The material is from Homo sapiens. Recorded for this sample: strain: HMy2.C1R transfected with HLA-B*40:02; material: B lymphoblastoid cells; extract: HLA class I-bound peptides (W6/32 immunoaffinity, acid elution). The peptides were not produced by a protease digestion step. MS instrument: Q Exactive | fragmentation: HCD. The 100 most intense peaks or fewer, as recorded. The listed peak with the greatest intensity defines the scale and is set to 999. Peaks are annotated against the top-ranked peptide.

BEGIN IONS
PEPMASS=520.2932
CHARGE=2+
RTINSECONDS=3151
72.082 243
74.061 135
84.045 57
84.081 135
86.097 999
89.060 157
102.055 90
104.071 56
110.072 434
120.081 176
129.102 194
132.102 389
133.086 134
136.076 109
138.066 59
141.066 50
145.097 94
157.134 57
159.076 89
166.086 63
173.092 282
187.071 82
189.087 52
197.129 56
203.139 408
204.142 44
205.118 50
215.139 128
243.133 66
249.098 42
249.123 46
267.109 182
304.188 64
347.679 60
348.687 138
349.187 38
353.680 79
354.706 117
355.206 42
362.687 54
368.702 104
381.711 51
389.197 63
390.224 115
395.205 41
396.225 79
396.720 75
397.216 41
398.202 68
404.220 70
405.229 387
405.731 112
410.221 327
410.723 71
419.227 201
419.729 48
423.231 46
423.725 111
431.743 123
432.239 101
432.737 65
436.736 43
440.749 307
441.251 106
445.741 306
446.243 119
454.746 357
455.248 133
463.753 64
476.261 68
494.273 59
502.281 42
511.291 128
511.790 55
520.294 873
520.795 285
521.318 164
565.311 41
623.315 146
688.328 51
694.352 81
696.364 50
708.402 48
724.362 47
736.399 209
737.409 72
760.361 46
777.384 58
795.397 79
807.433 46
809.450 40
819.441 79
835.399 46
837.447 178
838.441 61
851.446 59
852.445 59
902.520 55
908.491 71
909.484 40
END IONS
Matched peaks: [(132.102, "y1 +L"), (203.139, "y2 +A"), (304.188, "y3 +T"), (902.520, "y8"), (267.109, "b2 +HE"), (395.205, "b3 +K"), (494.273, "b4 +V"), (623.315, "b5 +E"), (736.399, "b6 +L"), (368.702, "b6^2"), (837.447, "b7 +T"), (419.227, "b7^2"), (908.491, "b8 +A"), (454.746, "b8^2"), (249.098, "b2-H2O"), (476.261, "b4-H2O"), (819.441, "b7-H2O"), (410.221, "b7-H2O^2"), (445.741, "b8-H2O^2"), (708.402, "a6"), (809.450, "a7"), (511.291, "precursor-H2O^2"), (520.294, "precursor^2"), (145.097, "int(TA-CO)"), (173.092, "int(TA)"), (197.129, "int(LT-H2O)"), (215.139, "int(LT)"), (243.133, "int(EL)"), (72.082, "immonium V"), (74.061, "immonium T"), (84.045, "immonium E-H2O"), (84.081, "immonium K-NH3"), (86.097, "immonium L/I"), (102.055, "immonium E"), (110.072, "immonium H"), (204.142, "y2 isotope"), (410.723, "b7-H2O^2 isotope"), (419.729, "b7^2 isotope"), (446.243, "b8-H2O^2 isotope"), (455.248, "b8^2 isotope"), (511.790, "precursor-H2O^2 isotope"), (520.795, "precursor^2 isotope"), (737.409, "b6 isotope")]
Candidates:
1. HEKVELTAL	99%
Modifications: none
Molecular formula: C46H78N12O15
Precursor error: +0.9 ppm
Explained intensity: 62%
Backbone bonds with an ion: 8 of 8
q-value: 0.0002
Protein's organism: Homo sapiens